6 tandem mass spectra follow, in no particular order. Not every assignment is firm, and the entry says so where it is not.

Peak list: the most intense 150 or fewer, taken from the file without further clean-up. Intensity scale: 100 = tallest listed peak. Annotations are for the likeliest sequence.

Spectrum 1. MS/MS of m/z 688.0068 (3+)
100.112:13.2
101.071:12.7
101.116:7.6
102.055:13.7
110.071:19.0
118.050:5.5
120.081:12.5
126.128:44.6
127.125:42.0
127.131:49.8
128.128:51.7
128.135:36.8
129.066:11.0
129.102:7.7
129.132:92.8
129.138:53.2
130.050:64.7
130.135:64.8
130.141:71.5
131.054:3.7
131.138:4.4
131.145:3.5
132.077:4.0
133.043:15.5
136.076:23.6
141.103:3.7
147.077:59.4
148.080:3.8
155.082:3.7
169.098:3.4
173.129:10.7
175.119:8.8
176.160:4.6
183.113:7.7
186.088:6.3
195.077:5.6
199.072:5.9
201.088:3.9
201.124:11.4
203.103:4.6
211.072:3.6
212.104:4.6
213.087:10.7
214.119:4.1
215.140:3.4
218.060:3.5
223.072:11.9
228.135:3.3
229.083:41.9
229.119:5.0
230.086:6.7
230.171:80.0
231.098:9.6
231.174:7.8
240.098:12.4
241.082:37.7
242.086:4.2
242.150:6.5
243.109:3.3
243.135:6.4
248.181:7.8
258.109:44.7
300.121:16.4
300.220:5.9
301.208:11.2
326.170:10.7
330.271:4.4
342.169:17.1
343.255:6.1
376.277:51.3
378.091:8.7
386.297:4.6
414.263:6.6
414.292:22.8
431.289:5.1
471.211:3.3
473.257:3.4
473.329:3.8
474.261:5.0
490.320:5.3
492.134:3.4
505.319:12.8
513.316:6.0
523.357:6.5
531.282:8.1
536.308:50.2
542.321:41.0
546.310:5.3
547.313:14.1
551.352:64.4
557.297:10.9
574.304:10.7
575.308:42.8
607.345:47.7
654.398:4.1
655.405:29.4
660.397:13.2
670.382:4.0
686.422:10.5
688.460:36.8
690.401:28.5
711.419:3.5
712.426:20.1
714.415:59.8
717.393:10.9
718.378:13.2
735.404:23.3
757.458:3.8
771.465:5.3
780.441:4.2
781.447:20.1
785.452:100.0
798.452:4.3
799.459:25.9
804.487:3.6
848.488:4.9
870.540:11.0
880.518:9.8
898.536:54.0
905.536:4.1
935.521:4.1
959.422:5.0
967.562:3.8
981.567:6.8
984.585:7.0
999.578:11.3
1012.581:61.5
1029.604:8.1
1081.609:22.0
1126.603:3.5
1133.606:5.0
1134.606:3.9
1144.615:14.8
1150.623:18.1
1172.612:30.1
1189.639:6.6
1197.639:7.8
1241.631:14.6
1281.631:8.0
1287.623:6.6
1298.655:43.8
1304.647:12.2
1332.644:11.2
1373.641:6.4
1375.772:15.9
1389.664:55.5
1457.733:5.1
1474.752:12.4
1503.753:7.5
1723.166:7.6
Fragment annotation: imm. Q (101.071); imm. E (102.055); imm. H (110.071); reporter ion (126.128); reporter ion (127.125); reporter ion (127.131); reporter ion (128.128); reporter ion (128.135); y1-H2O+ (129.066); reporter ion (129.132); reporter ion (129.138); reporter ion (130.135); reporter ion (130.141); reporter ion (131.138); reporter ion (131.145); imm. C(cam) (133.043); imm. Y (136.076); y1+ (147.077); y1+ isotope (148.080); internal AGG (186.088); internal GGV (214.119); tag ion (230.171); tag ion isotope (231.174); internal GLA (242.150); y2-H2O+ (258.109); b1+ (301.208); internal C(cam)C(cam)G (378.091); a2+ (386.297); b2+ (414.292); internal NC(cam)C(cam)G (492.134); a3+ (523.357); b3+ (551.352); a4+ (686.422); b4+ (714.415); a5+ (757.458); b5+ (785.452); a6+ (870.540); b6+ (898.536); a7+ (984.585); b7+ (1012.581); a8+ (1144.615); b8+ (1172.612); a9+ (1304.647); b9+ (1332.644); b10+ (1389.664)
Match: (tmt)-AIHYALNC(cam)C(cam)GLAGGVEQ (almost certain, 99%)

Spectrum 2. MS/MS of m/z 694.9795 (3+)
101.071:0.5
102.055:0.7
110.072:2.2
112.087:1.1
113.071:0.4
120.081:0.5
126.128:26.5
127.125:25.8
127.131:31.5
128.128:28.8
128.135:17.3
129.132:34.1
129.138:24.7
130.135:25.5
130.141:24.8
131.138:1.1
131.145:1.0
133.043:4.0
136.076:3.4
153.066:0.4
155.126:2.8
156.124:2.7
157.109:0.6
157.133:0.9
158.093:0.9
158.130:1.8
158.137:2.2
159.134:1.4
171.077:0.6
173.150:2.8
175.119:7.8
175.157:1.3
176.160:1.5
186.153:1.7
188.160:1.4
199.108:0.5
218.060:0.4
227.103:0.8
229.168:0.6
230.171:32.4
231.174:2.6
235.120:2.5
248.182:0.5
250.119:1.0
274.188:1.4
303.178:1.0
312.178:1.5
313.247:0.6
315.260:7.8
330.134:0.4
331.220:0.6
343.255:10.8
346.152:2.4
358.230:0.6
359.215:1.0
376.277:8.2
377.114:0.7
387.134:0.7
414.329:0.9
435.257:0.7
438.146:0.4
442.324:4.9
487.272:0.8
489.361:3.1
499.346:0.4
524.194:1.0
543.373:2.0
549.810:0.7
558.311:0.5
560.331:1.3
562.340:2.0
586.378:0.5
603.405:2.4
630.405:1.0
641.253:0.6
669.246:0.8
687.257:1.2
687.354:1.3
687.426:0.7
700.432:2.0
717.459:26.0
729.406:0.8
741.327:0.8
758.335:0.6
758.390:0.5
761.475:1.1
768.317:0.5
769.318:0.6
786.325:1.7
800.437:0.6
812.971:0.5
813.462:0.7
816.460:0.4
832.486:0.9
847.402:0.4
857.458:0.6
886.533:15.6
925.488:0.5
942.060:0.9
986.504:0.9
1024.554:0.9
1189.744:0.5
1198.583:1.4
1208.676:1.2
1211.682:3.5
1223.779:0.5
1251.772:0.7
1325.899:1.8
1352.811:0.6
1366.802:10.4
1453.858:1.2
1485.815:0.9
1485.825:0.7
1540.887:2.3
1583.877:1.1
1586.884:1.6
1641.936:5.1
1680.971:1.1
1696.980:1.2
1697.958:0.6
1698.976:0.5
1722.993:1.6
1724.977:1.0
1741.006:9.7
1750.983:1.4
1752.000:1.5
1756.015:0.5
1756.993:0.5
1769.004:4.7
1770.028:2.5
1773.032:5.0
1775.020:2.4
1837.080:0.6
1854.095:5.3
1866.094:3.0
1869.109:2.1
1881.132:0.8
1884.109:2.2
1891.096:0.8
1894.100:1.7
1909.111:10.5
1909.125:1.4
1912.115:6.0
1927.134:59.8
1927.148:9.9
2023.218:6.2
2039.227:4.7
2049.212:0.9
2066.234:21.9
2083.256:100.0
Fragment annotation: imm. E (102.055); imm. H (110.072); reporter ion (126.128); reporter ion (127.125); reporter ion (127.131); reporter ion (128.128); reporter ion (128.135); reporter ion (129.132); reporter ion (129.138); reporter ion (130.135); reporter ion (130.141); reporter ion (131.138); reporter ion (131.145); imm. C(cam) (133.043); imm. Y (136.076); tag ion (230.171); tag ion isotope (231.174); b2+ (235.120); b3-H2O+ (346.152); y1+ (376.277); y2+ (489.361); b4+ (524.194); y3-NH3+ (586.378); y3+ (603.405); b5-H2O+ (669.246); b5+ (687.257); y4-NH3+ (687.426); a6+ (758.335); y5+ (761.475); b6-H2O+ (768.317); b6+ (786.325)
Match: HPEC(cam)YVC(cam)TDC(cam)GTNLK(tmt) (highly likely, 90%)

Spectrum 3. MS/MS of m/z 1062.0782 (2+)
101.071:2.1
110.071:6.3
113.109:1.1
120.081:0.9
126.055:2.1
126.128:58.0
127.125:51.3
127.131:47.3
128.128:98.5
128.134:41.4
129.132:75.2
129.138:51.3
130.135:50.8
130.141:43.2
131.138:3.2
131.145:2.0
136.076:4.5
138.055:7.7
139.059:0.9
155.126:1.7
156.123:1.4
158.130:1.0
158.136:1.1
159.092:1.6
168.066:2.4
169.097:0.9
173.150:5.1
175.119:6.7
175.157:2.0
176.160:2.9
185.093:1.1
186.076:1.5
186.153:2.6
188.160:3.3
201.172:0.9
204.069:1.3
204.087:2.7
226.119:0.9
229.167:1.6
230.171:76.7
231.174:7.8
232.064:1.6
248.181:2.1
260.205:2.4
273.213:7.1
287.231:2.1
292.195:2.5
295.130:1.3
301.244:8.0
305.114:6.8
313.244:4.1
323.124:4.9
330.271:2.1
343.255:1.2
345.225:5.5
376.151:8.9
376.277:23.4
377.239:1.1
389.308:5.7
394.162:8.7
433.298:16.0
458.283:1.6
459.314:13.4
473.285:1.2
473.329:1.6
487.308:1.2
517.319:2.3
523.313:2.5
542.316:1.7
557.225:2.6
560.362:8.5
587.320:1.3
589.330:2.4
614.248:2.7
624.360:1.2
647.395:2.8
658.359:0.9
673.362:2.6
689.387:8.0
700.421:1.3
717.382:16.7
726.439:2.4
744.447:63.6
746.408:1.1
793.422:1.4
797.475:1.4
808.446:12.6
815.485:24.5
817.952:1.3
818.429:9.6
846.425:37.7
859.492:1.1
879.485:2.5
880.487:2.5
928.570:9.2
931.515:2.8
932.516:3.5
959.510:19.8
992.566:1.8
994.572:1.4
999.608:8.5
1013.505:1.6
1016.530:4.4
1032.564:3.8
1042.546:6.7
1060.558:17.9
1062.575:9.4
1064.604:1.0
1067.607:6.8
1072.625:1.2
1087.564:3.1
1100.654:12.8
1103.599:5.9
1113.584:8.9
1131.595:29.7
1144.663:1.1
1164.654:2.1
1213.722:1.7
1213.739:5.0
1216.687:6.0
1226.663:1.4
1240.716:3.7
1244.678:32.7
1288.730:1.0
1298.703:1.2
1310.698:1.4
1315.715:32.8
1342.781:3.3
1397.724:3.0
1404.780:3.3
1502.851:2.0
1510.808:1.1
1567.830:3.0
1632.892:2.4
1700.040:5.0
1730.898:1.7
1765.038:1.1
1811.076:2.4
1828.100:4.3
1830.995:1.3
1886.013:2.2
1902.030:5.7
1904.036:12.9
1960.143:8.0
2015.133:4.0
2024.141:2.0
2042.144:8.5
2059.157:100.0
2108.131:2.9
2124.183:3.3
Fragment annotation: imm. Q (101.071); reporter ion (126.128); reporter ion (127.125); reporter ion (127.131); reporter ion (128.128); reporter ion (128.134); reporter ion (129.132); reporter ion (129.138); reporter ion (130.135); reporter ion (130.141); reporter ion (131.138); reporter ion (131.145); tag ion (230.171); tag ion isotope (231.174); y1+ (376.277); y2-CH4SO+ (459.314); y2+ (523.313); y3-CH4SO+ (560.362); y3+ (624.360); y4-CH4SO+ (647.395); b9++ (658.359); a3+ (689.387); b3+ (717.382); y5-CH4SO+ (744.447); y5+ (808.446); y6-CH4SO+ (815.485); y12++ (817.952); a4+ (818.429); b4+ (846.425); y6+ (879.485); y6+ isotope (880.487); y7-CH4SO+ (928.570); a5+ (931.515); b5+ (959.510); y7+ (992.566); y8-CH4SO+ (999.608); b6-H2O+ (1042.546); y9-CH4SO+ (1100.654); a7+ (1103.599); b7-H2O+ (1113.584); b7+ (1131.595); y9+ (1164.654); y10-CH4SO+ (1213.739); a8+ (1216.687); b8-H2O+ (1226.663); b8+ (1244.678); b9+ (1315.715); y11-CH4SO+ (1342.781)
Match: (tmt)-MQK(succ)EITALAPSTM(ox)K(tmt) (highly likely, 90%)

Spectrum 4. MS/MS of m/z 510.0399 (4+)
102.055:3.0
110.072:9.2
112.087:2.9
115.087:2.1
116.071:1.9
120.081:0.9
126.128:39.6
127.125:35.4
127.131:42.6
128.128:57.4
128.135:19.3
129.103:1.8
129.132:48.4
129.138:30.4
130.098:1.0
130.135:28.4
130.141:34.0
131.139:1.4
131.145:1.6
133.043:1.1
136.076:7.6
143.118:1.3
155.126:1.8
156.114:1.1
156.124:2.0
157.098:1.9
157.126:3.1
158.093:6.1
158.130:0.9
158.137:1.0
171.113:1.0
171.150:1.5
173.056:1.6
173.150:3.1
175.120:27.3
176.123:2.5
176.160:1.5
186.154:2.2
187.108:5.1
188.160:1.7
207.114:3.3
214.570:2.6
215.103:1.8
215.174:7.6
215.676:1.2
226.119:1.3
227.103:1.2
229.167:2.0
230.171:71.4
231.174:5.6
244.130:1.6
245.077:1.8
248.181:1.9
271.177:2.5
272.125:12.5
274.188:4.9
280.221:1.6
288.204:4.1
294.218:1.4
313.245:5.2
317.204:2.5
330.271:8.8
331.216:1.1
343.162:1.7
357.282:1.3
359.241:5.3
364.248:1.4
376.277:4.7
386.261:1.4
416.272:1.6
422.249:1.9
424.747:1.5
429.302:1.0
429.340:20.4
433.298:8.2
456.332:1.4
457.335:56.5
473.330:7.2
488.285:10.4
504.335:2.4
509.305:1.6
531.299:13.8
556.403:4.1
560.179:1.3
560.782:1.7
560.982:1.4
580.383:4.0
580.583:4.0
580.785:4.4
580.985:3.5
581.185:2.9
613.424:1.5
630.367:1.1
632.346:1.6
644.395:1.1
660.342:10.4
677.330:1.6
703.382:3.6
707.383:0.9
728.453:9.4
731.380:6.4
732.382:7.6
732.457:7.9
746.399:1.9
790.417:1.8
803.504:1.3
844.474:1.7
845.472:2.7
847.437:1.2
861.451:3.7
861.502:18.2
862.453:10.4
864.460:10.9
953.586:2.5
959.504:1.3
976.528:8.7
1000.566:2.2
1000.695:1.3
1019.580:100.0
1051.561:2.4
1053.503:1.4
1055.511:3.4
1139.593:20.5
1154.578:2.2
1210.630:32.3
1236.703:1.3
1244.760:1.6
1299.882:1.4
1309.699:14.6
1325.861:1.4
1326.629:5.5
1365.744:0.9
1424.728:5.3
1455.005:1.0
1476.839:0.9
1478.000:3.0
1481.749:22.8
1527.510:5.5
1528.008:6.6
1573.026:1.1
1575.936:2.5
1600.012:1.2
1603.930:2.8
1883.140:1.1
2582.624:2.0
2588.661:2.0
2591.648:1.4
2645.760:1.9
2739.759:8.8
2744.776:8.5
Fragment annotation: imm. E (102.055); imm. R-NH3 (112.087); reporter ion (126.128); reporter ion (127.125); reporter ion (127.131); reporter ion (128.128); reporter ion (128.135); reporter ion (129.132); reporter ion (129.138); reporter ion (130.135); reporter ion (130.141); reporter ion (131.139); reporter ion (131.145); imm. Y (136.076); y1-NH3+ (158.093); y1+ (175.120); y1+ isotope (176.123); tag ion (230.171); tag ion isotope (231.174); internal VGD (272.125); a1+ (330.271); y3++ (331.216); internal GDVA (343.162); y5-H2O++ (422.249); a2+ (429.340); b2+ (457.335); b3+ (556.403); b4+ (613.424); y3-NH3+ (644.395); b5+ (728.453); y4+ (732.457); y5-NH3+ (844.474); y5+ (861.502); y6-NH3+ (959.504); y6+ (976.528); y7+ (1139.593); y8+ (1210.630); y9+ (1309.699); y10+ (1424.728); y11+ (1481.749)
Match: K(tmt)VVGDVAYDEAK(tmt)ER (about even, 60%) or (tmt)-KVVGDVAYDEAK(tmt)ER (about even, 40%)

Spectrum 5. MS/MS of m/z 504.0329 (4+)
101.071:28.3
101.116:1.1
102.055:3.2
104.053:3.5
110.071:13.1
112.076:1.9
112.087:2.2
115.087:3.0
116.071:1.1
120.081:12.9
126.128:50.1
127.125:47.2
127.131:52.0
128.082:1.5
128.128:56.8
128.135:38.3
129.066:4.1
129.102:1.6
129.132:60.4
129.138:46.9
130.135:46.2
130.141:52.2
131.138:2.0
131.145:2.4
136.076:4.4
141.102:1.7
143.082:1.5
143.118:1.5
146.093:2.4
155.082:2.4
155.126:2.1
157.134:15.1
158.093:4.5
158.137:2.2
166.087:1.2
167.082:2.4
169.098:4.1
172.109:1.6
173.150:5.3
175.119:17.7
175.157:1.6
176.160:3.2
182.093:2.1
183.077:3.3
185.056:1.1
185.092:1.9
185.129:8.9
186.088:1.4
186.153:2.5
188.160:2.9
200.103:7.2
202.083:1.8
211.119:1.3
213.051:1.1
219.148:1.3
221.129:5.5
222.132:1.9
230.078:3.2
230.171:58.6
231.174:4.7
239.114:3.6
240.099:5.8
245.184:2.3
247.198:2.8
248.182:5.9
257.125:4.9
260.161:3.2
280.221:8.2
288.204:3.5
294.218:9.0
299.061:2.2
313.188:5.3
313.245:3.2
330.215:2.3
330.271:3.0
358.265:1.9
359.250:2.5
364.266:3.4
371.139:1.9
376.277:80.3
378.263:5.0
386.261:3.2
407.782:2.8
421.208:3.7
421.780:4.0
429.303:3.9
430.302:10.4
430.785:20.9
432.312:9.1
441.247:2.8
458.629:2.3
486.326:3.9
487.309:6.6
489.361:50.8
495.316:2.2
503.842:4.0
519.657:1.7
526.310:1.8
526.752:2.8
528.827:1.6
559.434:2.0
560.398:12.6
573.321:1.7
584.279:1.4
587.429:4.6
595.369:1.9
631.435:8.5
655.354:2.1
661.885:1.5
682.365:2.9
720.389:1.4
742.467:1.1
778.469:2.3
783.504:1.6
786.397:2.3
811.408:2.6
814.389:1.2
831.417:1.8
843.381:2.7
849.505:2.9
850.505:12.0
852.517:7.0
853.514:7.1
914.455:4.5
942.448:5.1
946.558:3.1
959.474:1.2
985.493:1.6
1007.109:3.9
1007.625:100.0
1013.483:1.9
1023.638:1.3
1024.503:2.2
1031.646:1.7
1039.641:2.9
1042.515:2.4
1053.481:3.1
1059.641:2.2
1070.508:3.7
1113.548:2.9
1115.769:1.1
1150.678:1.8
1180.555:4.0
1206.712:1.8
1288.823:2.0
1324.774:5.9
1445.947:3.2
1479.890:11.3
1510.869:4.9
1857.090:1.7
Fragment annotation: imm. Q (101.071); imm. E (102.055); imm. M (104.053); imm. R-NH3 (112.087); reporter ion (126.128); reporter ion (127.125); reporter ion (127.131); reporter ion (128.128); reporter ion (128.135); reporter ion (129.132); reporter ion (129.138); reporter ion (130.135); reporter ion (130.141); reporter ion (131.138); reporter ion (131.145); a2+ (157.134); a2+ isotope (158.137); b2+ (185.129); tag ion (230.171); tag ion isotope (231.174); y2++ (245.184); b3+ (313.188); y1-H2O+ (358.265); y1-NH3+ (359.250); y1+ (376.277); b4+ (441.247); y2+ (489.361); y3+ (560.398); y4+ (631.435); y5-NH3+ (742.467)
Match: LAQQMENRPSVQAALK(tmt) (highly likely, 90%)

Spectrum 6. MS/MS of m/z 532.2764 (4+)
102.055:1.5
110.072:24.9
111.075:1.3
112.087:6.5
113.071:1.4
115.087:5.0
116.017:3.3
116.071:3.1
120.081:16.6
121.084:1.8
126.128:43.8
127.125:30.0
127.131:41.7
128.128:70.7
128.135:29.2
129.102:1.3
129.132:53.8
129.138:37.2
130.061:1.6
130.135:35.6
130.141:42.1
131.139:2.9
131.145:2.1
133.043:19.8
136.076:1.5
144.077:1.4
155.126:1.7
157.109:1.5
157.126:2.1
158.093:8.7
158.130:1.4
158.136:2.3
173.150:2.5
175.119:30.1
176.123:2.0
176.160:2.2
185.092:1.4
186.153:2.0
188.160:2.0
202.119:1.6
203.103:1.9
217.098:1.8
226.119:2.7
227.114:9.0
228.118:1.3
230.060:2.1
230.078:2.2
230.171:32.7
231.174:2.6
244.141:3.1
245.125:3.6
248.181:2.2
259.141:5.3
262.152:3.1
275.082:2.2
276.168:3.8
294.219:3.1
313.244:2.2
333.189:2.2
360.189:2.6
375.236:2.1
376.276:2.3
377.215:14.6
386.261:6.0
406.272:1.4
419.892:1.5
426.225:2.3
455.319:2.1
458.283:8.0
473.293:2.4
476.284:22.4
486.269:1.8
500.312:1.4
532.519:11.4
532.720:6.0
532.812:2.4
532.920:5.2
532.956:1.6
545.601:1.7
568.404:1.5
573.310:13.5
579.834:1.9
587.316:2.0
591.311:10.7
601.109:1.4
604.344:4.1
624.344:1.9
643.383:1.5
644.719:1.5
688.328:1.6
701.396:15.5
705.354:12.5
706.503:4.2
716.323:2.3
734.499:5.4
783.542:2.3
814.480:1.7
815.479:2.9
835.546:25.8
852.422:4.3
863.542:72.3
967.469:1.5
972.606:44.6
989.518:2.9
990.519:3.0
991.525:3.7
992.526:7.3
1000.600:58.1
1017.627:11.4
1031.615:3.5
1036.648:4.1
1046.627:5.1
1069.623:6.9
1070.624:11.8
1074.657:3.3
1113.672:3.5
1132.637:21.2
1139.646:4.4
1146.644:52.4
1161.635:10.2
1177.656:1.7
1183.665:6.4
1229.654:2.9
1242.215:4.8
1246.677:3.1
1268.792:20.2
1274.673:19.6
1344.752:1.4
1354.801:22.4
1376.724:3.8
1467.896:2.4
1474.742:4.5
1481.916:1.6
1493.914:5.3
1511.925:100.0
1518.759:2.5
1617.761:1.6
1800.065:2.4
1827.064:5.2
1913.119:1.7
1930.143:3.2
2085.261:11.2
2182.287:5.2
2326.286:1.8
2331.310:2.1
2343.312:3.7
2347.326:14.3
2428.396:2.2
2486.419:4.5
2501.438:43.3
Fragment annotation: imm. E (102.055); imm. H (110.072); imm. H isotope (111.075); imm. R-NH3 (112.087); imm. F (120.081); imm. F isotope (121.084); reporter ion (126.128); reporter ion (127.125); reporter ion (127.131); reporter ion (128.128); reporter ion (128.135); reporter ion (129.132); reporter ion (129.138); reporter ion (130.135); reporter ion (130.141); reporter ion (131.139); reporter ion (131.145); imm. C(cam) (133.043); y1-H2O+ (157.109); y1-NH3+ (158.093); y1+ (175.119); y1+ isotope (176.123); tag ion (230.171); tag ion isotope (231.174); y2-NH3+ (259.141); y2+ (276.168); b1++ (294.219); y3-NH3+ (360.189); y3+ (377.215); y4+ (476.284); y5+ (591.311); y6-NH3+ (688.328); y6+ (705.354); a2+ (706.503); b2+ (734.499); a3+ (835.546); y7+ (852.422); b3+ (863.542); a4+ (972.606); b4+ (1000.600); a6+ (1246.677); b6+ (1274.673); b8-NH3+ (1518.759)
Match: (tmt)-K(tmt)FEHC(cam)NFNDVTTR (almost certain, 99%)

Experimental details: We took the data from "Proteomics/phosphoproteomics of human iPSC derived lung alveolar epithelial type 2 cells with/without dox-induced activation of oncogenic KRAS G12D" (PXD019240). Sample organism: Homo sapiens. The protein sample was treated with trypsin for digestion. The measurements were made on Q Exactive HF-X. The peak lists were processed by MaxQuant, which moves fragments of known charge to their 1+ m/z.